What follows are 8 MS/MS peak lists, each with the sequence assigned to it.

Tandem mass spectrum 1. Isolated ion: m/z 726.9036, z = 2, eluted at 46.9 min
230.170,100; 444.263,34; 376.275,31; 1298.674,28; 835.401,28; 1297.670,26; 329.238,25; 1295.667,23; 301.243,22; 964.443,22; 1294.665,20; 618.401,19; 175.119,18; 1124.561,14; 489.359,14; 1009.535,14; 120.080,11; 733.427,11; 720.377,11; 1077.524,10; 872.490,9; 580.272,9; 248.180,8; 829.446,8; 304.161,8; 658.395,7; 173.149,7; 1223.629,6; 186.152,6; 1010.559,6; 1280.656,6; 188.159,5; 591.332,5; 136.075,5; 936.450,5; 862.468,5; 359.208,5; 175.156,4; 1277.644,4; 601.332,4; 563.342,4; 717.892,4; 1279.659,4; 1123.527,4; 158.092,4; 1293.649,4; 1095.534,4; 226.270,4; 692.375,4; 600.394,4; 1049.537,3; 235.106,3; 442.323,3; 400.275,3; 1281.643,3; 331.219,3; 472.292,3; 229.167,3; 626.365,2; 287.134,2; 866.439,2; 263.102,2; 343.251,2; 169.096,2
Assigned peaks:
immonium F: 120.08
intact tag: 230.17
internal DF-CO: 235.11
internal DF: 263.10
a1: 301.24
b1: 329.24
y1: 376.28
b2: 444.26
y2: 489.36
a3: 563.34
b3: 591.33
y3-H2O: 600.39
y3: 618.40
a4: 692.38
prec-H2O++: 717.89
b4: 720.38
y4: 733.43
b5: 835.40
y5: 862.47
a6: 936.45
b6: 964.44
y6: 1009.54
a7: 1049.54
b7: 1077.52
y7: 1124.56
Ranking:
1. (tmt)-VDFEDEIK(tmt) (0.99)
Calculated mass: 1451.7914 Da | From protein: WD repeat-containing protein 48 (WDR48, Q8TAF3) | Position in protein: 401-408

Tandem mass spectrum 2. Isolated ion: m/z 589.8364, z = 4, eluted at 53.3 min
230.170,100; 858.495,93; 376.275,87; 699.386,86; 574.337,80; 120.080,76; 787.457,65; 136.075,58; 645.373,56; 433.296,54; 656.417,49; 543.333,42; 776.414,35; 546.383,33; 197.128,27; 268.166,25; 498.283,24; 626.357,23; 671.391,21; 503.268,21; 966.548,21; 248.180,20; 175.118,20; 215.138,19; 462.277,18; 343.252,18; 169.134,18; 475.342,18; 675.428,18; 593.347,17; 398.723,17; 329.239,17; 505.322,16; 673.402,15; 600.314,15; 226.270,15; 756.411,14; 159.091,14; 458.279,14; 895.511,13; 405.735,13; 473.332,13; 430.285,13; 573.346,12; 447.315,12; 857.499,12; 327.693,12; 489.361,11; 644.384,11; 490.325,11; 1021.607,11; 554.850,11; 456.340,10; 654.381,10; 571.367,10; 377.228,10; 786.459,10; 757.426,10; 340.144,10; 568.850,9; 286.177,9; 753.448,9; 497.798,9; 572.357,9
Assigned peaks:
immonium F: 120.08
intact tag: 230.17
b4++: 327.69
y1: 376.28
b5++: 377.23
y2: 433.30
b7++: 462.28
y3: 546.38
b4: 654.38
y4: 675.43
b5: 753.45
y5-NH3: 786.46
Ranking:
1. (tmt)-SHTVVIGFGPSELQELGK(tmt) (0.90)
Calculated mass: 2355.3204 Da | From protein: Outer kinetochore KNL1 complex subunit KNL1 (KNL1, Q8NG31) | Position in protein: 793-810

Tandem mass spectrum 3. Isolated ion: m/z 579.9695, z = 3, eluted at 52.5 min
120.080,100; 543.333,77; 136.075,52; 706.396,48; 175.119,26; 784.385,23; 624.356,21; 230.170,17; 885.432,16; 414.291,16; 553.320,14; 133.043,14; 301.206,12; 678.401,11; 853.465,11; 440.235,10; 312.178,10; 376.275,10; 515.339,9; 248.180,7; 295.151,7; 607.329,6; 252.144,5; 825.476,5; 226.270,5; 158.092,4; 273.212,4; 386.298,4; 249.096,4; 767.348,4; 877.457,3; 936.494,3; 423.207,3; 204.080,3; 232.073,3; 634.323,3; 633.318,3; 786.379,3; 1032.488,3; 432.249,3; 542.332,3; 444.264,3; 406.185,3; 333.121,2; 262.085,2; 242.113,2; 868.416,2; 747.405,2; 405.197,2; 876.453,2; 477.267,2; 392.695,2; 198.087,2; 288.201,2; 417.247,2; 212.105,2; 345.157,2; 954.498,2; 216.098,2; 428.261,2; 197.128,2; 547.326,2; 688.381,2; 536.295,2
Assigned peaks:
immonium F: 120.08
immonium C(cam): 133.04
immonium Y: 136.08
y1-NH3: 158.09
y1: 175.12
internal C(cam)A-CO: 204.08
intact tag: 230.17
internal C(cam)A: 232.07
internal TC(cam): 262.09
a1: 273.21
y2-NH3: 295.15
b1: 301.21
y2: 312.18
internal TC(cam)A: 333.12
internal C(cam)AL: 345.16
a2: 386.30
y6++: 392.70
b2: 414.29
y3-NH3: 423.21
y3: 440.24
a3: 515.34
y4-NH3: 536.30
b3: 543.33
y4: 553.32
y5-NH3: 607.33
y5: 624.36
a4: 678.40
b4-H2O: 688.38
b4: 706.40
y6: 784.39
b5: 853.47
y7: 885.43
b6-H2O: 936.49
Ranking:
1. (tmt)-ALEYFTC(cam)ALQHR (0.99)
Calculated mass: 1736.8871 Da | From protein: Superkiller complex protein 3 (SKIC3, Q6PGP7) | Position in protein: 699-710

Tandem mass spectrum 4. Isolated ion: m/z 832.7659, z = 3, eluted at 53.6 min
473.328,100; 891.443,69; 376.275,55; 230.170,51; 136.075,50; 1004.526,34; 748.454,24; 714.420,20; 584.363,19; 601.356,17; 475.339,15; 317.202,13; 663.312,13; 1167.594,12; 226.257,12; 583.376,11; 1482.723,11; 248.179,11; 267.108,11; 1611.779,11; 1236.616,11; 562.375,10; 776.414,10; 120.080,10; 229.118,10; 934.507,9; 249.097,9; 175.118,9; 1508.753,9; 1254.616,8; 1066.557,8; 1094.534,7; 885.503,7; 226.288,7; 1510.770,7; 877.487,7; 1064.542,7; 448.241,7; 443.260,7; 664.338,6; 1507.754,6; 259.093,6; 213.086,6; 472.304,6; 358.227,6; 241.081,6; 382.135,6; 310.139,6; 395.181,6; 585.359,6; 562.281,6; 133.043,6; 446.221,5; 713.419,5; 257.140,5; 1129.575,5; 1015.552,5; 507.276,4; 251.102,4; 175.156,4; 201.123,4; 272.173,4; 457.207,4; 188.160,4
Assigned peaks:
immonium F: 120.08
immonium Y: 136.08
internal SI: 201.12
internal LD: 229.12
intact tag: 230.17
internal EH-H2O: 249.10
internal YS: 251.10
internal EH: 267.11
b1: 317.20
y1: 376.28
internal DEH: 382.14
y5++: 443.26
b2: 448.24
y2: 473.33
b4: 562.28
y3-H2O: 583.38
y3-NH3: 584.36
y4: 748.45
b6: 776.41
y5: 885.50
b7: 891.44
b8: 1004.53
y7: 1129.58
b9: 1167.59
b10-H2O: 1236.62
b10: 1254.62
b12: 1482.72
b13: 1611.78
Ranking:
1. (tmt)-SMGGTLDLYSIDEHFQPK(tmt) (0.99)
Calculated mass: 2495.2772 Da | From protein: Prolyl 3-hydroxylase OGFOD1 (OGFOD1, Q8N543) | Position in protein: 177-194

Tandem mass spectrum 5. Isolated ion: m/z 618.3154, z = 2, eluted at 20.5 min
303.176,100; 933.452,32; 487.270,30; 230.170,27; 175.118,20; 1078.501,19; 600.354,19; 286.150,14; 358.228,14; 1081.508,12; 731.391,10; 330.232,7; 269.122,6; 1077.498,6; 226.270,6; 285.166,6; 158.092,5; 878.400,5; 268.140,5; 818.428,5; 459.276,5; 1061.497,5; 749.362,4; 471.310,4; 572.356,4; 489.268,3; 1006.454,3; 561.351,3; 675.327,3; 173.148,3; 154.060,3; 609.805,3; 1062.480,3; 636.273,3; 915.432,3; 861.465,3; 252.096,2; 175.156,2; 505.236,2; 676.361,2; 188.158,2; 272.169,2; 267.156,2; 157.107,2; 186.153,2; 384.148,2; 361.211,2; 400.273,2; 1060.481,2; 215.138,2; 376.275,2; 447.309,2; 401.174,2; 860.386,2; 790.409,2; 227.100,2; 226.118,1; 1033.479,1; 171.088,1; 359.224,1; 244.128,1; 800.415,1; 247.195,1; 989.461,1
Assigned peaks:
y1-H2O: 157.11
y1-NH3: 158.09
y1: 175.12
intact tag: 230.17
y2-H2O: 285.17
y2-NH3: 286.15
y2: 303.18
a1: 330.23
b1: 358.23
y3-NH3: 401.17
a2: 459.28
b2: 487.27
y4: 505.24
a3: 572.36
b3: 600.35
prec-NH3++: 609.81
y5: 636.27
b4: 731.39
y6: 749.36
b5-H2O: 800.42
b5: 818.43
y7-H2O: 860.39
y7: 878.40
b6-H2O: 915.43
b6: 933.45
Ranking:
1. (tmt)-QEIMSDQR (0.99)
Calculated mass: 1234.6179 Da | From protein: ESF1 homolog (ESF1, Q9H501) | Position in protein: 5-12

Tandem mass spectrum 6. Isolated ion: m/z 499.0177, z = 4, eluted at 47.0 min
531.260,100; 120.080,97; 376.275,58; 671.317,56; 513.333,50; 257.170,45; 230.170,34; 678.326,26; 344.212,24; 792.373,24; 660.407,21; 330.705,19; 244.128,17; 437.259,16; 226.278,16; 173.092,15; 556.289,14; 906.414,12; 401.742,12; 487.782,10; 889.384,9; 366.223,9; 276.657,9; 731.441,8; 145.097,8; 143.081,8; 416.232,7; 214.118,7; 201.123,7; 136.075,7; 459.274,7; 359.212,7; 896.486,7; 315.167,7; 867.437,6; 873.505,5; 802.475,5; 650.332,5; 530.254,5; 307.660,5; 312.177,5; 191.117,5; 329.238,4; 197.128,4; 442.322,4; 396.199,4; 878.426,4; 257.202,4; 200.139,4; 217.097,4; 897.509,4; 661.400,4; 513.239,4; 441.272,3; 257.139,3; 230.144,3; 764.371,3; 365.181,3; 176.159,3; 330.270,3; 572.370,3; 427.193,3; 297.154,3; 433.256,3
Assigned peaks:
immonium F: 120.08
internal AA: 143.08
internal TA-CO: 145.10
internal TA: 173.09
internal AAA: 214.12
intact tag: 230.17
internal TAA: 244.13
y2++: 257.17
internal TAAA: 315.17
y3++: 330.71
b1: 359.21
y4++: 366.22
y1: 376.28
y5++: 401.74
b2: 416.23
y6++: 437.26
y7++: 487.78
y2: 513.33
b3: 531.26
a4: 650.33
y3: 660.41
b4: 678.33
y4: 731.44
a5: 764.37
b5: 792.37
y5: 802.48
y6: 873.51
b6-NH3: 889.38
b6: 906.41
Ranking:
1. (tmt)-EGDFNNLTAAAFHK(tmt) (0.99)
Calculated mass: 1992.0471 Da | From protein: Periodic tryptophan protein 2 homolog (PWP2, Q15269) | Position in protein: 285-298

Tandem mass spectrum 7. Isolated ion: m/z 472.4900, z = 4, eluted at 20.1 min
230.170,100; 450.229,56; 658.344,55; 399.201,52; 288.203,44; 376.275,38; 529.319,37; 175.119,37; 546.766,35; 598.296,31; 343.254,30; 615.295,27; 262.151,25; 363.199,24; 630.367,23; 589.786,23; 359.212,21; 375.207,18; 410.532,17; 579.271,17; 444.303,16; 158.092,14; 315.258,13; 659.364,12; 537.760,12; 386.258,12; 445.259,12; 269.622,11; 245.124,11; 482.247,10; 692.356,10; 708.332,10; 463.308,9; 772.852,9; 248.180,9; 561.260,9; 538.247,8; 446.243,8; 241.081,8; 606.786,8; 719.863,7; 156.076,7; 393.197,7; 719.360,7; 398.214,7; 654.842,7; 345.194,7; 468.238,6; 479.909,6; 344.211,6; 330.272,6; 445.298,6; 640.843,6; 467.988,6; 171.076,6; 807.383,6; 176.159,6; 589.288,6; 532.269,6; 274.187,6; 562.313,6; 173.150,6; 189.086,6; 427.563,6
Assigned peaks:
y1-NH3: 158.09
internal ST-H2O: 171.08
y1: 175.12
internal ST: 189.09
intact tag: 230.17
y2-NH3: 245.12
y2: 262.15
a1: 315.26
b1: 343.25
y3: 363.20
b5++: 398.21
b8+++: 399.20
y10+++: 410.53
a2: 444.30
y4: 450.23
prec-H2O++++: 467.99
prec-NH3++++: 468.24
b10+++: 479.91
y8++: 482.25
b3: 529.32
b7-NH3++: 532.27
y9-H2O++: 537.76
y9-NH3++: 538.25
y9++: 546.77
y5-H2O: 561.26
y5: 579.27
b8-H2O++: 589.29
b8-NH3++: 589.79
b8++: 598.30
y10-NH3++: 606.79
y10++: 615.30
b9++: 654.84
y6: 692.36
y12++: 708.33
b10++: 719.36
b10++ isotope: 719.86
y13++: 772.85
y7: 807.38
Ranking:
1. (tmt)-LEGEHERDLESTSR (0.99)
Calculated mass: 1885.9333 Da | From protein: Zinc finger CCCH domain-containing protein 13 (ZC3H13, Q5T200) | Position in protein: 1394-1407

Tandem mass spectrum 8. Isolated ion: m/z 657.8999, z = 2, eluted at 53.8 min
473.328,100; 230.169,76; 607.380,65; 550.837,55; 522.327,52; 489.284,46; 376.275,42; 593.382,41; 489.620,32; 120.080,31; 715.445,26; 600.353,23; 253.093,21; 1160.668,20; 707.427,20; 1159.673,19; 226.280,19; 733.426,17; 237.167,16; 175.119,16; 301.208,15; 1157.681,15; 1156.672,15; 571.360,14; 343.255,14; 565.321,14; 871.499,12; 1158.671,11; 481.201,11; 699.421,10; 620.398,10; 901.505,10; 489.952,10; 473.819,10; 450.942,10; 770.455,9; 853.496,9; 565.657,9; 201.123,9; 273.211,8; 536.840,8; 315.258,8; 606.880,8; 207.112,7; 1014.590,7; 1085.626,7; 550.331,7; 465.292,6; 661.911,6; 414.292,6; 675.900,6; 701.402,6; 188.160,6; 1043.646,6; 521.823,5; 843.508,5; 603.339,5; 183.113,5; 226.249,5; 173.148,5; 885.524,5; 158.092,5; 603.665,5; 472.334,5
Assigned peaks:
y1-NH3: 158.09
y1: 175.12
intact tag: 230.17
a1: 273.21
b1: 301.21
b2: 414.29
b4: 600.35
b5: 699.42
y7: 715.45
b6: 770.46
a7: 843.51
b7-H2O: 853.50
b7: 871.50
y9: 901.51
y10: 1014.59
Ranking:
1. (tmt)-ALADVATVLGR (0.90)
Calculated mass: 1313.7870 Da | From protein: Nicastrin (NCSTN, Q92542) | Position in protein: 486-496

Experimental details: The material is from Homo sapiens. Sample conditions: strain: SaOS-2; material: osteosarcoma cells; tmt mix: MST4 overexpression and empty vector control, three replicates each. Protein cleavage by trypsin. Measured on Orbitrap Fusion (HCD).